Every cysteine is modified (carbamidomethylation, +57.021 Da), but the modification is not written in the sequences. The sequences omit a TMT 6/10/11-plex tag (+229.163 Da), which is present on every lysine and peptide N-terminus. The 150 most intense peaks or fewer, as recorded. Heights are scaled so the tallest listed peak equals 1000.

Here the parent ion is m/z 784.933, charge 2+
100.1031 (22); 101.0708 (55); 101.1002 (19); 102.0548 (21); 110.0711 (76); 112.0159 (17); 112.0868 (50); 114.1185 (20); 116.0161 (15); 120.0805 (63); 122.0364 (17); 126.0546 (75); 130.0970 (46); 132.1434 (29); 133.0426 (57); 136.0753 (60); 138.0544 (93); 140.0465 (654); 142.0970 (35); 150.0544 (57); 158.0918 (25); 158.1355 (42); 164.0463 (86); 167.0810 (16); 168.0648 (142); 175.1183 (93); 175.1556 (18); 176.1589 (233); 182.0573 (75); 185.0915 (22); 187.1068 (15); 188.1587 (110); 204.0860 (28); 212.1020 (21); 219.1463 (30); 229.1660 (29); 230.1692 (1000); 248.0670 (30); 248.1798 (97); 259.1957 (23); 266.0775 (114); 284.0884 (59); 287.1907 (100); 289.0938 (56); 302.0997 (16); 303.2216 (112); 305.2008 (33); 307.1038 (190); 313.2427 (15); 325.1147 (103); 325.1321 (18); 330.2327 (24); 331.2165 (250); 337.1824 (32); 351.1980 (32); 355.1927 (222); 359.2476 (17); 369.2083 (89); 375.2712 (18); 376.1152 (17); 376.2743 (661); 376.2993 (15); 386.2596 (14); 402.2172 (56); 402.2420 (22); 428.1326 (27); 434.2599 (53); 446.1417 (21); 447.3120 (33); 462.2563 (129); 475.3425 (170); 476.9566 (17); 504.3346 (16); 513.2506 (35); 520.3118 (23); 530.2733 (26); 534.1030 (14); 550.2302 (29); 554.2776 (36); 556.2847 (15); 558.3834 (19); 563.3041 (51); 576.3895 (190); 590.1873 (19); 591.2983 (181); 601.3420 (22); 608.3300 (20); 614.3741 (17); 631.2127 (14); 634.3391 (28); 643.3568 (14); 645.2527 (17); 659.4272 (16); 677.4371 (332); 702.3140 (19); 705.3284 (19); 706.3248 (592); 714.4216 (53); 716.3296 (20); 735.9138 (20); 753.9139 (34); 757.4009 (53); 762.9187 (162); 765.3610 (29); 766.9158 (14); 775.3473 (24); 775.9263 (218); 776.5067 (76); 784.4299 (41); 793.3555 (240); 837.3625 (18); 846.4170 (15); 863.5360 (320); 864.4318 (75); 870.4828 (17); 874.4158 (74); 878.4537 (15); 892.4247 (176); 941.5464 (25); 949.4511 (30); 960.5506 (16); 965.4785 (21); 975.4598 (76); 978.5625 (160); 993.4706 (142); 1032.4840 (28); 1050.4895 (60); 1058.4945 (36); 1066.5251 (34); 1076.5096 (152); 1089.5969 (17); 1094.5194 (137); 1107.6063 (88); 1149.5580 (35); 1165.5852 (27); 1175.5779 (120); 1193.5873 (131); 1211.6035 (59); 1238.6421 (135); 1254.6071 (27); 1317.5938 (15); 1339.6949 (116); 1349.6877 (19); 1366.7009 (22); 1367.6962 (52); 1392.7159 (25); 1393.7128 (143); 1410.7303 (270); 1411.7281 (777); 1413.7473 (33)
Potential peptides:
#1 TMEDSVTTVK, 99%
Modified residues: only the fixed ones
Chemical formula: C61[13C]8H119N13[15N]2O23S
Calculated mass: 1567.8533 Da
Matched intensity: 49%
Bonds covered: 9 of 9
Protein match: AH domain-containing protein (NEMVEDRAFT_v1g80242, A7RFY9)
Location: 127-136
Taxon: Nematostella vectensis
Residues the ladder does not order: none
Fragment ions:
E immonium: 102.0548
SV internal: 187.1068
tag ion: 230.1692
a1: 303.2216
b1: 331.2165
y1-NH3: 359.2476
MED internal: 376.1152
y1: 376.2743
a2: 434.2599
b2: 462.2563
y2: 475.3425
y3-H2O: 558.3834
a3: 563.3041
y3: 576.3895
b3: 591.2983
y4-H2O: 659.4272
y4: 677.4371
b4: 706.3248
a5: 765.3610
b5-H2O: 775.3473
prec-H2O^2+: 775.9263
y5: 776.5067
b5: 793.3555
y6: 863.5360
a6: 864.4318
b6-H2O: 874.4158
b6: 892.4247
y7-H2O: 960.5506
a7: 965.4785
b7-H2O: 975.4598
y7: 978.5625
b7: 993.4706
a8: 1066.5251
b8-H2O: 1076.5096
y8-H2O: 1089.5969
b8: 1094.5194
y8: 1107.6063
a9: 1165.5852
b9-H2O: 1175.5779
b9: 1193.5873
y9: 1238.6421

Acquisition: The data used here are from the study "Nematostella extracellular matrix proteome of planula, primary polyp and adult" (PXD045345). Organism: Nematostella vectensis. Sample conditions: material: decellularized mesoglea (extracellular matrix). Protein digestion was performed with trypsin. The data come from Q Exactive.